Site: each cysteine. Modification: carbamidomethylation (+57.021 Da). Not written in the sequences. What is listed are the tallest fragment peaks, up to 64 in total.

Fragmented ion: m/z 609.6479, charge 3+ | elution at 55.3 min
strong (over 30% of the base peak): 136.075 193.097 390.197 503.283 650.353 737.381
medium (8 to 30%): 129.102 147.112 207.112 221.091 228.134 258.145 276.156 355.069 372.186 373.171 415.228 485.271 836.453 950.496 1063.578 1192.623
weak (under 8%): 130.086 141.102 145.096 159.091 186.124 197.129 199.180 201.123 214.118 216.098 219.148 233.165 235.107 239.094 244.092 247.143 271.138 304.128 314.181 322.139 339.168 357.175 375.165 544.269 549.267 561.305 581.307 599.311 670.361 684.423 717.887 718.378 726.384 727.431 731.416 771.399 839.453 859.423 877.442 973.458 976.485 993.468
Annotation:
* 147.112 = y1+ +K
* 276.156 = y2+ +E
* 390.197 = y3+ +N
* 503.283 = y4+ +I
* 650.353 = y5+ +F
* 737.381 = y6+ +S
* 836.453 = y7+ +V
* 950.496 = y8+ +N
* 1063.578 = y9+ +L
* 1192.623 = y10+ +E
* 717.887 = y11++ +K(+114.04)
* 221.091 = b2+ +GY
* 322.139 = b3+ +T
* 877.442 = b7+
* 129.102 = y1-H2O+
* 130.086 = y1-NH3+
* 258.145 = y2-H2O+
* 372.186 = y3-H2O+
* 373.171 = y3-NH3+
* 485.271 = y4-H2O+
* 304.128 = b3-H2O+
* 375.165 = b4-H2O+
* 859.423 = b7-H2O+
* 193.097 = a2+
* 186.124 = NV-CO internal
* 207.112 = SF-CO internal
* 214.118 = NV internal
* 216.098 = NE-CO internal
* 228.134 = LN internal
* 235.107 = SF internal
* 244.092 = NE internal
* 314.181 = AK(+114.04) internal
* 339.168 = ELN-H2O internal
* 357.175 = ELN internal
* 415.228 = TAK(+114.04) internal
* 544.269 = TAK(+114.04)E internal
* 599.311 = K(+114.04)ELN internal
* 136.075 = imm. Y
Candidate: GYTAK(+114.04)ELNVSFINEK (0.99)
Formula: C81H127N21O27 | Calculated monoisotopic mass: 1825.9210 Da | Precursor error: +0.5 ppm | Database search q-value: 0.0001 | Measured neutral mass: 1825.922 Da

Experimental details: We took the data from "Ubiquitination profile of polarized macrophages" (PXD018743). Sample organism: Mus musculus. Proteolytic enzyme: trypsin. The instrument was Q Exactive, and the fragmentation method was HCD.